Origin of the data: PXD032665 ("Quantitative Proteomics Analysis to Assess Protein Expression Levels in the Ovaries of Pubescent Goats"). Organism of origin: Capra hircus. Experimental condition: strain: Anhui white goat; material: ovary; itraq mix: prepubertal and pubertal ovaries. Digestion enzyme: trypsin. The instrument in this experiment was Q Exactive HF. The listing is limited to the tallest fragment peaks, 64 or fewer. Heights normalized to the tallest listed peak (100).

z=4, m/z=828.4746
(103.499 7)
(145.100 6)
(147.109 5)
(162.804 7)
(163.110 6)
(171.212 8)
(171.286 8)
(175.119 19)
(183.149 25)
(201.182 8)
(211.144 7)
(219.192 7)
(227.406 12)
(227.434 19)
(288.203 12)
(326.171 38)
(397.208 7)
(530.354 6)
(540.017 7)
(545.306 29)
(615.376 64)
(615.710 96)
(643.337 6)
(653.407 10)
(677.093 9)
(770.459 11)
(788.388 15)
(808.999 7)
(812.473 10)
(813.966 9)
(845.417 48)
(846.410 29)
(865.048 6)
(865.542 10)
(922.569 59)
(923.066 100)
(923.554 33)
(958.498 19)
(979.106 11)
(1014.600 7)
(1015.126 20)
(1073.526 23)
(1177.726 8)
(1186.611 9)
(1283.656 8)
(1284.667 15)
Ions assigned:
| m/z | ion |
|---|---|
| 175.119 | y1 |
| 288.203 | y2 |
| 326.171 | int(PLD) |
| 397.208 | int(DIAP) |
| 545.306 | y4 |
| 615.376 | b11+++ |
| 615.710 | b11+++ iso1 |
| 788.388 | y7 |
| 845.417 | y8 |
| 865.048 | b10++ |
| 865.542 | b10++ iso1 |
| 922.569 | b11++ |
| 923.066 | b11++ iso1 |
| 958.498 | y9 |
| 979.106 | b12++ |
| 1073.526 | y10 |
| 1186.611 | y11 |
| 1283.656 | y12 |
Leading candidate: [iTRAQ8plex]-TNK[iTRAQ8plex]PSRLPILDIAPLDIGGADQEIR
Confidence: very strong, 99%
PTMs: an iTRAQ 8-plex tag on the N-terminus and an iTRAQ 8-plex tag on K3; Molecular formula: C132[13C]14H248N40[15N]2O44; Calculated monoisotopic mass: 3309.8870 Da; Error: -5.3 ppm; Backbone bonds with an ion: 12 of 24; Protein match: Collagen type I alpha 2 chain (COL1A2, A0A452G3V6); Neutral mass: 3309.869 Da; Order not fixed by the main ion series: T1-L10, G19-D21, Q22-E23